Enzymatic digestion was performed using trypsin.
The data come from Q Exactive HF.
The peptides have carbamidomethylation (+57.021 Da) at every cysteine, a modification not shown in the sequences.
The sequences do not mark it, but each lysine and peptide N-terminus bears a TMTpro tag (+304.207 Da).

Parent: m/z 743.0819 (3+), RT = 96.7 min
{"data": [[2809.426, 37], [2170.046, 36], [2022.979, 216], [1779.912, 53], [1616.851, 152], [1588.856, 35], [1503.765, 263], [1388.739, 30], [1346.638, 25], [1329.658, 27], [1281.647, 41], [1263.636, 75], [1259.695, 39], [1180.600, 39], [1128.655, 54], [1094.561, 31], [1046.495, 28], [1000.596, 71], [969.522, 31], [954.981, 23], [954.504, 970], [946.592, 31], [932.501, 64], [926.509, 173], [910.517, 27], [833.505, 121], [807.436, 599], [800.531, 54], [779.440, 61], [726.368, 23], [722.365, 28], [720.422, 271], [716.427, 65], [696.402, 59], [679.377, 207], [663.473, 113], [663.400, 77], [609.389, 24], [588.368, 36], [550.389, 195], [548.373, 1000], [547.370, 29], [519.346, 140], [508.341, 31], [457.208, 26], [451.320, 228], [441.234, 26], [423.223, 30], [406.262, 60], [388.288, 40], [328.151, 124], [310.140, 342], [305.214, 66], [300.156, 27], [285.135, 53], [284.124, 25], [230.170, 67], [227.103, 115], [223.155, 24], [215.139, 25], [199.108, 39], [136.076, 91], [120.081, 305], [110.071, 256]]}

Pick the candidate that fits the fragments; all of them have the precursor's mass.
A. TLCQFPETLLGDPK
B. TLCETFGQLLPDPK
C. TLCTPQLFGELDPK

A, peptide TLCQFPETLLGDPK. Matched b and y fragment ions: 13 for A, 6 for B and 6 for C.

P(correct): 99%
Peak annotations: y1 +K (451.32), y2 +P (548.37), y3 +D (663.40), y4 +G (720.42), y5 +L (833.51), y6 +L (946.59), b1 +T (406.26), b2 +L (519.35), b3 +C (679.38), b4 +Q (807.44), b5 +F (954.50), b7 +PE (1180.60), b8 +T (1281.65), b8-H2O (1263.64), a4 (779.44), a5 (926.51), int PE-CO (199.11), int TL (215.14), int PE (227.10), int PET-H2O (310.14), int PET (328.15), int PETL (441.23), imm F (120.08), whole tag (305.21)